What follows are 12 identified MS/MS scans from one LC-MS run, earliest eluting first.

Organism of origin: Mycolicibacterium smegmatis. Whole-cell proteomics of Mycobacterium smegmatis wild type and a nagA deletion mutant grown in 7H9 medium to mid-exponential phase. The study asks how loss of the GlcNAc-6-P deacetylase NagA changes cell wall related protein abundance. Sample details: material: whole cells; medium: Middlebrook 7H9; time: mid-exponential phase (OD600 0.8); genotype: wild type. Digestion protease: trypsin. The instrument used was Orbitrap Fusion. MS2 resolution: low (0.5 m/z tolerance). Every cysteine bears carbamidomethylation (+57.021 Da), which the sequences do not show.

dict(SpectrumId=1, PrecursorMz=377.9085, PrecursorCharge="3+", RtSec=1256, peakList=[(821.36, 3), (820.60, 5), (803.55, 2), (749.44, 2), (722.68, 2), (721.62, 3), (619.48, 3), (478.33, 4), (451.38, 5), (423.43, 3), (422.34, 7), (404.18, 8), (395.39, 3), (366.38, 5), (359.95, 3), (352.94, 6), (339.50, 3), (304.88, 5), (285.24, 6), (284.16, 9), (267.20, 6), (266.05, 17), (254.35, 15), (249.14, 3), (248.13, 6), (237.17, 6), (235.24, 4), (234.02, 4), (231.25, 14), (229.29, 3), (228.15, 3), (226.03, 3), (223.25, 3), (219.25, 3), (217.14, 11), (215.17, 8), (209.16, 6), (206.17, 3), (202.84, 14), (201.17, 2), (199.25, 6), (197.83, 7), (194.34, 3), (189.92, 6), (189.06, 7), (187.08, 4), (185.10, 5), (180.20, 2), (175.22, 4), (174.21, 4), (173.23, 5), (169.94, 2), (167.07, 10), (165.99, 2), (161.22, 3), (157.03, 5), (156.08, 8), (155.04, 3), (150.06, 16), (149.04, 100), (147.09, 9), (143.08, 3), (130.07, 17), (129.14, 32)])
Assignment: RKHLTLVHK, 0.98
Bond coverage: 4 of 8
Taxon: Mycolicibacterium smegmatis
Annotated peaks: y1 147.09 | y2 284.16 | b3 422.34 | b6 749.44 | y2-H2O 266.05 | b3-H2O 2+ 202.84 | a1 or y1-H2O 129.14 | b3 13C 423.43

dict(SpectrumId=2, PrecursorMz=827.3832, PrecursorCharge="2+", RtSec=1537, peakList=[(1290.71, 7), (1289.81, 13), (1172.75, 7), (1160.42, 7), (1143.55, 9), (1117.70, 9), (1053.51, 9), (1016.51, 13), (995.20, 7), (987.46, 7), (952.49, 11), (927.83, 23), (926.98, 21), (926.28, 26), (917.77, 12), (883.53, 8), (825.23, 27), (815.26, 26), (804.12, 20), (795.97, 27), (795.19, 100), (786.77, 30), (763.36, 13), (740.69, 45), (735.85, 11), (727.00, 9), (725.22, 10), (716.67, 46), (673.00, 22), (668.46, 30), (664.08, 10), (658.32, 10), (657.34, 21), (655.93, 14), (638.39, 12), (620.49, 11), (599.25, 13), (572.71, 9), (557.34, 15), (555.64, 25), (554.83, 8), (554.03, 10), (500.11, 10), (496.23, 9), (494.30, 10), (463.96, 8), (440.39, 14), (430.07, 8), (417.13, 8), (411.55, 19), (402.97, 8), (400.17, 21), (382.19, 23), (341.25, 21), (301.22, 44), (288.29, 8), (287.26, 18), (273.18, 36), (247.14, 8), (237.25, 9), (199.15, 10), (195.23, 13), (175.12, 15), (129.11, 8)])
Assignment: HYVHTGM[Oxidation]IGWDGHK, 0.90
Bond coverage: 5 of 13
Taxon: Mycolicibacterium smegmatis
Annotated peaks: y3 341.25 | y9 1016.51 | y10 1117.70 | b2 301.22 | b3 400.17 | b5 638.39 | y1-H2O 129.11 | b3-H2O 382.19 | b5-H2O 620.49 | a2 273.18

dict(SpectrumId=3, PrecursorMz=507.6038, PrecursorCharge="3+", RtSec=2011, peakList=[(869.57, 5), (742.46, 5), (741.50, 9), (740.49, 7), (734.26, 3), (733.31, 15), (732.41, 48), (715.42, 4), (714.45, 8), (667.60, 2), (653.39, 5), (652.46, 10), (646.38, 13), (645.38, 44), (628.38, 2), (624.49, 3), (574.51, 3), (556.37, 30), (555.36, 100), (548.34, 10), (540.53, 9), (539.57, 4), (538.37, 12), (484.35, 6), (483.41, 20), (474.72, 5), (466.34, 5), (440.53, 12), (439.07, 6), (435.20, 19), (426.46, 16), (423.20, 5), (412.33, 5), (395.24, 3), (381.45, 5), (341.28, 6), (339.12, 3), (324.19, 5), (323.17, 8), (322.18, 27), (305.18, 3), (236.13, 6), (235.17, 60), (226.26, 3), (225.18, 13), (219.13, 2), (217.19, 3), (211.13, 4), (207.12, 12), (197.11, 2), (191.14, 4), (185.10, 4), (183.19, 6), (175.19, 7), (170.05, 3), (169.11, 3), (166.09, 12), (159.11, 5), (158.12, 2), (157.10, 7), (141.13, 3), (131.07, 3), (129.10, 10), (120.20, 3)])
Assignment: RLAVDPHSPPEFR, 0.99
Bond coverage: 8 of 12
Taxon: Mycolicibacterium smegmatis
Annotated peaks: y1 175.19 | y2 322.18 | y4 548.34 | y5 645.38 | y6 732.41 | y7 869.57 | y7 2+ 435.20 | b3 341.28 | b5 555.36 | b6 652.46 | b7 2+ 395.24 | y2-NH3 305.18 | y5-NH3 628.38 | y6-H2O 714.45 | y7-H2O 2+ 426.46 | b5-NH3 538.37 | a1 129.10 | immonium F 120.20 | b5-NH3 13C 539.57 | b5 13C 556.37 | y5 13C 646.38 | b6 13C 653.39 | y6 13C 733.31

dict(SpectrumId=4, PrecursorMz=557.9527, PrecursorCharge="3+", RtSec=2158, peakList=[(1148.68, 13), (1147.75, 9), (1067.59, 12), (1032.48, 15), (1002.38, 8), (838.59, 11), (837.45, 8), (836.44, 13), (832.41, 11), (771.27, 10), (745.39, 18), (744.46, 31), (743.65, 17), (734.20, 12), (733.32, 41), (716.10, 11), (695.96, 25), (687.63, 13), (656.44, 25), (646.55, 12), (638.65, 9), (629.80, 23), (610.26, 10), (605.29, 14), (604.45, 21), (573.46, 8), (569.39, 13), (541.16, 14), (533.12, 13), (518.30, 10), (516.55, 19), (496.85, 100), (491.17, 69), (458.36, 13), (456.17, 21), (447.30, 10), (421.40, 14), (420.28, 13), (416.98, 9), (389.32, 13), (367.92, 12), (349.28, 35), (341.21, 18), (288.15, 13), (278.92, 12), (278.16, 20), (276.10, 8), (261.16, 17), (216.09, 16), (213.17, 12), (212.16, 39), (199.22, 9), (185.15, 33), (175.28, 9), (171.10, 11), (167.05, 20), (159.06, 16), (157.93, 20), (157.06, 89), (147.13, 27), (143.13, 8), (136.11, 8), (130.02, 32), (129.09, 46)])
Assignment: ALPNEDAEVSKEIEK, 0.99
Bond coverage: 11 of 14
Taxon: Mycolicibacterium smegmatis
Annotated peaks: y1 147.13 | y2 276.10 | y3 389.32 | y4 518.30 | y5 646.55 | y6 733.32 | y7 832.41 | y7 2+ 416.98 | y9 1032.48 | y10 1147.75 | y12 2+ 695.96 | y13 2+ 744.46 | y13 3+ 496.85 | b2 185.15 | y1-H2O 129.09 | b2-H2O 167.05 | a2 157.06 | y6 13C 734.20

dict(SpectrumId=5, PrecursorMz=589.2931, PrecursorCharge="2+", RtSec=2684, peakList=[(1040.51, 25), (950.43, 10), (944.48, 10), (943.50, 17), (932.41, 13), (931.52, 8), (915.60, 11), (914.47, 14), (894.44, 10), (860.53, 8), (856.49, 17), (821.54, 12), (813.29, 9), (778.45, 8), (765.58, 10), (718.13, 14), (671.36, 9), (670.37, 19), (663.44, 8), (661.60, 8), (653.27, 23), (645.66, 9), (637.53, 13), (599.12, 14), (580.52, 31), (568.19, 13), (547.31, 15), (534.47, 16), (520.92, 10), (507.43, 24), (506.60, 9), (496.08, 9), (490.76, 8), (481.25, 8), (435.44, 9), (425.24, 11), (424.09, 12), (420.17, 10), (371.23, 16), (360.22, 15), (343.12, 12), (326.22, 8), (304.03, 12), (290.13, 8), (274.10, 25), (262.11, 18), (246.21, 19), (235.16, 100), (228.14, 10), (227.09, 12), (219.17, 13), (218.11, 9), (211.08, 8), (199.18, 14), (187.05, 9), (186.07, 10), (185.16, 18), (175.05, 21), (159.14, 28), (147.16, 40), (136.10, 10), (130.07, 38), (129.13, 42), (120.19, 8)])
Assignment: HPSWYFNVK, 0.99
Bond coverage: 7 of 8
Taxon: Mycolicibacterium smegmatis
Annotated peaks: y1 147.16 | y2 246.21 | y3 360.22 | y5 670.37 | y6 856.49 | y7 943.50 | y8 1040.51 | y8 2+ 520.92 | b2 235.16 | b7 932.41 | y1-H2O 129.13 | b5-H2O 653.27 | b7-H2O 914.47 | y4 or b8-H2O 2+ 507.43 | parent-H2O 2+ 580.52 | immonium F 120.19 | immonium Y 136.10 | immonium W 159.14 | y7 13C 944.48

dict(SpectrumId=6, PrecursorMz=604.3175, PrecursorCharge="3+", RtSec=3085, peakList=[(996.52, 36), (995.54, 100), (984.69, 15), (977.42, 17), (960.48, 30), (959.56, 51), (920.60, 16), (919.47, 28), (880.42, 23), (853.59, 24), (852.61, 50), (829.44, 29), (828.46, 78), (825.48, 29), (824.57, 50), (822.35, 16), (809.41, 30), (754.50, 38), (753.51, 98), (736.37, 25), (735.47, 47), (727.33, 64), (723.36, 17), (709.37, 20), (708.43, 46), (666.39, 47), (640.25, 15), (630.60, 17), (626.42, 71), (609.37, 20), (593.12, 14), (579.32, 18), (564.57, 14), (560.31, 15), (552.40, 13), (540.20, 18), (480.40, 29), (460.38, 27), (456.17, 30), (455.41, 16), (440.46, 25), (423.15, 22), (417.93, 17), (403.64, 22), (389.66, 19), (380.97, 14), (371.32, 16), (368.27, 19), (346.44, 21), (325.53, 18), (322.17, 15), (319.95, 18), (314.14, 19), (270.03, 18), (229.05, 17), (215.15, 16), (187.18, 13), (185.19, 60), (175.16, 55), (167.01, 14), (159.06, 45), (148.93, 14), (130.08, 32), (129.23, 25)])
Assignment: LRDAPLSVMTTWQHR, 0.99
Bond coverage: 9 of 14
Taxon: Mycolicibacterium smegmatis
Annotated peaks: y1 175.16 | y3 440.46 | y4 626.42 | y5 727.33 | y6 828.46 | y7 959.56 | y7 2+ 480.40 | b4 456.17 | b6 666.39 | b7 753.51 | b8 852.61 | y3-NH3 423.15 | y4-NH3 609.37 | b8-H2O 2+ 417.93 | b3-NH3 or b7-H2O 2+ 368.27 | immonium W 159.06 | b7 13C 754.50 | y6 13C 829.44 | b8 13C 853.59 | y7 13C 960.48

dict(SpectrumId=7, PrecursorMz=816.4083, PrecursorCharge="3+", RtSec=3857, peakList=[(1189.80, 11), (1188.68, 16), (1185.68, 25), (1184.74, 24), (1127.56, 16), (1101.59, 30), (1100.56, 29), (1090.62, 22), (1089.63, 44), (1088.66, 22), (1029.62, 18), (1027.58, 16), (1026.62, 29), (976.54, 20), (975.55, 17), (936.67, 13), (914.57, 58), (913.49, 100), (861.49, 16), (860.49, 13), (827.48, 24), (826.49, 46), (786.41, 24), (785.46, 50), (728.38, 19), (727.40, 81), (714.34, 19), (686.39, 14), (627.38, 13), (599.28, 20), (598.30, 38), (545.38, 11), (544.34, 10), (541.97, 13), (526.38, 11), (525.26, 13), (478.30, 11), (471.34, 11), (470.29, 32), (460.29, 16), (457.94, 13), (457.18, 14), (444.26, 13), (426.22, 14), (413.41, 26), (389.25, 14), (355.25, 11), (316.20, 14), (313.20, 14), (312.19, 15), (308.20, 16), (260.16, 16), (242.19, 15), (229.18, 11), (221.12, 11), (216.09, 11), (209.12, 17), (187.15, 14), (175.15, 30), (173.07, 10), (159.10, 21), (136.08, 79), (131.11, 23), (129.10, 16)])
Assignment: SATFAVHAPFAYGTLSVEQGTHR, 0.99
Bond coverage: 18 of 22
Taxon: Mycolicibacterium smegmatis
Annotated peaks: y1 175.15 | y2 312.19 | y3 413.41 | y4 470.29 | y5 598.30 | y6 727.40 | y7 826.49 | y8 913.49 | y9 1026.62 | y10 1127.56 | y11 1184.74 | b2 159.10 | b3 260.16 | b5 478.30 | b7 714.34 | b8 785.46 | b10 1029.62 | b11 1100.56 | b3-H2O 242.19 | b4-H2O 389.25 | b5-H2O 460.29 | b11-H2O 2+ 541.97 | a2 131.11 | a7 686.39 | immonium Y 136.08 | y4 13C 471.34 | y5 13C 599.28 | y6 13C 728.38 | b8 13C 786.41 | y7 13C 827.48 | y8 13C 914.57 | y9 13C 1027.58

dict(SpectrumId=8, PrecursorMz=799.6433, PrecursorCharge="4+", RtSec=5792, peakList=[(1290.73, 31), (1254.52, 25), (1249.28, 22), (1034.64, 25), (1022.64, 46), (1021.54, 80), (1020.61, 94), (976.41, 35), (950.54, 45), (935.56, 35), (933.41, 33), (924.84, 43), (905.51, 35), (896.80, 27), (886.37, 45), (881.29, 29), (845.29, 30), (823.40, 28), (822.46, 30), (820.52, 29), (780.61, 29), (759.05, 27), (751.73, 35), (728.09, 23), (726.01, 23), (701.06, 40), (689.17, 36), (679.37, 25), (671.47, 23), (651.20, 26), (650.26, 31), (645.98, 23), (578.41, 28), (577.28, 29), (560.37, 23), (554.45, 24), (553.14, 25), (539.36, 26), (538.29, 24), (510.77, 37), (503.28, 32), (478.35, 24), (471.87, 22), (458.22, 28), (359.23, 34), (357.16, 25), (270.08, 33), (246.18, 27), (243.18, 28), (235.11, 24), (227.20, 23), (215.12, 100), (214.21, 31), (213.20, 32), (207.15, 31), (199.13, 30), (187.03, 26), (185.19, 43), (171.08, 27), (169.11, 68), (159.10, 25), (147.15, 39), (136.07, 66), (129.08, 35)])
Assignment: ELMAGLHTDPDSVLNTTFDEGHDELVLVK, 0.90
Bond coverage: 6 of 28
Taxon: Mycolicibacterium smegmatis
Annotated peaks: y1 147.15 | y2 246.18 | y3 359.23 | y4 458.22 | y12 2+ 701.06 | b2 243.18 | y1-H2O 129.08 | y5-NH3 554.45 | b19-H2O 2+ 1020.61 | a2 215.12

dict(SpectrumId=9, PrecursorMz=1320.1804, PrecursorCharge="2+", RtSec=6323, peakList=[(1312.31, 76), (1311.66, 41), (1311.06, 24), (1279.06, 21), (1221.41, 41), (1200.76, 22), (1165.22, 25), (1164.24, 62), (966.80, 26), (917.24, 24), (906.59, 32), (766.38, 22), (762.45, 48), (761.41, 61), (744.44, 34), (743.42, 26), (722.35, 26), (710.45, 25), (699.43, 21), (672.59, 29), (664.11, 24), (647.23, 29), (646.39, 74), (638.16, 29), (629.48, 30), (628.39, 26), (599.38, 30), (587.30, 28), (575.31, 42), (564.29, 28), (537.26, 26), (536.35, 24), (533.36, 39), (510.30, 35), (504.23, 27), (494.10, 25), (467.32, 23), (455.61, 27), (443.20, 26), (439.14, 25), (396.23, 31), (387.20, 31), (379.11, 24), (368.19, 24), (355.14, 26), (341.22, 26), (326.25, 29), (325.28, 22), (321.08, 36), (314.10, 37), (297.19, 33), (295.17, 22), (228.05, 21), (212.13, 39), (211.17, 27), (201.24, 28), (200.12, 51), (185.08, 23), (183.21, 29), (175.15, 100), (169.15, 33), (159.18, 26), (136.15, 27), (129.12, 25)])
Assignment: AQNPNLAALSAAGVSVWLDDLSRDR, 0.90
Bond coverage: 6 of 24
Taxon: Mycolicibacterium smegmatis
Annotated peaks: y1 175.15 | y4 533.36 | y5 646.39 | y6 761.41 | b2 200.12 | b3 314.10 | y5-H2O 628.39 | y6-H2O 743.42 | b2-NH3 183.21 | b3-NH3 297.19 | parent-H2O 2+ 1311.66 | immonium W 159.18 | y5 13C 647.23

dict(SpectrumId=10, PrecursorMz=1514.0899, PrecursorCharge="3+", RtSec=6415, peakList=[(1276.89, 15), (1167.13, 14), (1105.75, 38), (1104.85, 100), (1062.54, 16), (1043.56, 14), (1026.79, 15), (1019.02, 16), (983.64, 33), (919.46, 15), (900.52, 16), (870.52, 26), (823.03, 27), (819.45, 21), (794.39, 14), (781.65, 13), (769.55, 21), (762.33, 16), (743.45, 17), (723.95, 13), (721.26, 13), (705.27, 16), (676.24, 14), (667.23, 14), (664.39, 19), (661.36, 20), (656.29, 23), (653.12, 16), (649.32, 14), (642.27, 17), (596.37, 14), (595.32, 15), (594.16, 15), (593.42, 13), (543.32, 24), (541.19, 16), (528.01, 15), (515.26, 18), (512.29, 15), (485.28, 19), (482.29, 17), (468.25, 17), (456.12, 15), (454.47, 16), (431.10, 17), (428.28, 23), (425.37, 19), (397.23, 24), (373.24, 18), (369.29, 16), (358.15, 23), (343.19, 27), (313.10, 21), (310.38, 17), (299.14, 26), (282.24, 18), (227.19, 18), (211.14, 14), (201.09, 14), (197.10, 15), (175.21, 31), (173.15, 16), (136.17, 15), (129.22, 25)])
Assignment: GKLEDLLTIPLADSSLTWSPEEIHEEVDNNCQSILGYVVR, 0.90
Bond coverage: 11 of 39
Taxon: Mycolicibacterium smegmatis
Annotated peaks: y1 175.21 | y3 373.24 | y5 593.42 | y7 819.45 | b3 299.14 | b4 428.28 | b5 543.32 | b6 656.29 | b8 870.52 | b9 983.64 | b10 2+ 541.19 | b3-NH3 282.24 | b7 or y13 2+ 769.55 | immonium Y 136.17

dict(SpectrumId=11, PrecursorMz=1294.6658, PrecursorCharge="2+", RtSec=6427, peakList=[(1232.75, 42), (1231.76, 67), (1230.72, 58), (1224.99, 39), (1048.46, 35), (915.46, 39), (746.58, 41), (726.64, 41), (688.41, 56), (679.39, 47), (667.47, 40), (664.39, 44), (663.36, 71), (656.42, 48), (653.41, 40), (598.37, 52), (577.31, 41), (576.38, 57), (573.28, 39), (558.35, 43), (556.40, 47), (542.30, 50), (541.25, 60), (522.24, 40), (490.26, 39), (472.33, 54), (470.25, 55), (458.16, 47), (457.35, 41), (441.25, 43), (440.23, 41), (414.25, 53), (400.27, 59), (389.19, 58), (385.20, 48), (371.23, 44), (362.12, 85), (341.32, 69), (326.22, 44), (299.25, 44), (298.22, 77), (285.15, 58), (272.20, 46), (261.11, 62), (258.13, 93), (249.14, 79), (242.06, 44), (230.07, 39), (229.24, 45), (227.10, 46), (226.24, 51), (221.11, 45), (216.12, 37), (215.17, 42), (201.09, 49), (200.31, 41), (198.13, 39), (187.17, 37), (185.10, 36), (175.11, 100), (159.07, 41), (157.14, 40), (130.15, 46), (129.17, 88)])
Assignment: TFLQYFDVGIADASNGLISTQVTK, 0.90
Bond coverage: 8 of 23
Annotated peaks: y5 576.38 | y6 663.36 | y13 2+ 667.47 | b2 249.14 | b3 362.12 | b4 490.26 | b5 653.41 | b7 915.46 | a2 221.11

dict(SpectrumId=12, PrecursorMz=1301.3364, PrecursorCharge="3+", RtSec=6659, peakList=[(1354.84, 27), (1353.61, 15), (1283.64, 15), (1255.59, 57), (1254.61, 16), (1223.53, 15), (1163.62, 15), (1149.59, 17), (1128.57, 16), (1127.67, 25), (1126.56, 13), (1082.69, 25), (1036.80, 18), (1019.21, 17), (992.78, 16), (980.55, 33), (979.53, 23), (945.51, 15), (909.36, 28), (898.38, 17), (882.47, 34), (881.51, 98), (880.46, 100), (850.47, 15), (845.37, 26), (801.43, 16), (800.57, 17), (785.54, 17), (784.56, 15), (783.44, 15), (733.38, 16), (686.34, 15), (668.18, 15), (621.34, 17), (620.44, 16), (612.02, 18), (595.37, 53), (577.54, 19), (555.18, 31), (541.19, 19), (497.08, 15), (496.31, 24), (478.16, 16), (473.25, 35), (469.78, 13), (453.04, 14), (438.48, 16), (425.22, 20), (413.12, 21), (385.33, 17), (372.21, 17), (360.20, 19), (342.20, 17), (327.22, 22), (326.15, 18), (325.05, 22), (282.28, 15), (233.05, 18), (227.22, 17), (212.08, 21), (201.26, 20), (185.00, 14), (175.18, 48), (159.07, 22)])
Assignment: AGHTEVPSASVILDDPNLLFVNAGMVQFVPYFLGQR, 0.90
Bond coverage: 14 of 35
Taxon: Mycolicibacterium smegmatis
Annotated peaks: y1 175.18 | y3 360.20 | y4 473.25 | y5 620.44 | y6 783.44 | y7 880.46 | y8 979.53 | y9 1126.56 | y10 1254.61 | y11 1353.61 | b5 496.31 | b6 595.37 | b9 850.47 | b12 1149.59 | y3-H2O 342.20 | b5-H2O 478.16